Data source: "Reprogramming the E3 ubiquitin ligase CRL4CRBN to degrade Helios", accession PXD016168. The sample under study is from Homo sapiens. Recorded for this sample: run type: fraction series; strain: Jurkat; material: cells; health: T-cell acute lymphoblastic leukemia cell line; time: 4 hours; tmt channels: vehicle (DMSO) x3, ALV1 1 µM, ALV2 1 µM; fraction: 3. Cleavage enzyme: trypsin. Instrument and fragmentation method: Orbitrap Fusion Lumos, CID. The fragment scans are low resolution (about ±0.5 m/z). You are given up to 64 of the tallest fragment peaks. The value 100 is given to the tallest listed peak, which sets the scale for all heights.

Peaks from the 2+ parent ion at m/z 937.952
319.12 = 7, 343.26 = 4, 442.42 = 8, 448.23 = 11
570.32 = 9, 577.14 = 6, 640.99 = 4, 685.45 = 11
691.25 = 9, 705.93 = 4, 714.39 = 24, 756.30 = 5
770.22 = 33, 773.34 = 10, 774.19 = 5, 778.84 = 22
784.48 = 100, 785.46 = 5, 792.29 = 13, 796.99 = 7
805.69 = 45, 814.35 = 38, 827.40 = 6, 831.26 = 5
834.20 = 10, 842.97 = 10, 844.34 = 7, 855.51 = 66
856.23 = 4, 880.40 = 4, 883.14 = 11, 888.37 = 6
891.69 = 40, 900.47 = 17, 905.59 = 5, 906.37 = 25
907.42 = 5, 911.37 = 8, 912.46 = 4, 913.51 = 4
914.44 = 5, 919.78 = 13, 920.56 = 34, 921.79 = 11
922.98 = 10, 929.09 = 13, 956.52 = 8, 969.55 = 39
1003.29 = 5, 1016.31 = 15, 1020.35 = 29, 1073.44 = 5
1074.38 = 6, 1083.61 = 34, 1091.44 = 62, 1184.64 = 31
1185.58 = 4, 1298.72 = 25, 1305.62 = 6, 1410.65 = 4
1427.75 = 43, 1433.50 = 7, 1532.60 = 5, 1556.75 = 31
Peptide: (tmt)-LVQDVANNTNEEAGDG, near certain
Calculated mass: 1873.8857 Da | Cleavages seen: 12 of 15 | Protein match: 60 kDa heat shock protein, mitochondrial (HSPD1, P10809) | Residues: 97-112 | Observed mass: 1873.889 Da | Specificity: one end was not made by the enzyme | Order taken from the database: A13-G16
Annotation:
* 319.12 = y4+
* 343.26 = b1+
* 442.42 = b2+
* 448.23 = y5+
* 570.32 = b3+
* 577.14 = y6+
* 685.45 = b4+
* 691.25 = y7+
* 784.48 = b5+
* 785.46 = b5+ iso1
* 792.29 = y8+
* 827.40 = a6+
* 855.51 = b6+
* 888.37 = y9-H2O+
* 906.37 = y9+
* 907.42 = y9+ iso1
* 929.09 = precursor-H2O++
* 969.55 = b7+
* 1003.29 = y10-NH3+
* 1020.35 = y10+
* 1073.44 = y11-H2O+
* 1074.38 = y11-NH3+
* 1083.61 = b8+
* 1091.44 = y11+
* 1184.64 = b9+
* 1185.58 = b9+ iso1
* 1298.72 = b10+
* 1305.62 = y13+
* 1410.65 = b11-NH3+
* 1427.75 = b11+
* 1433.50 = y14+
* 1532.60 = y15+
* 1556.75 = b12+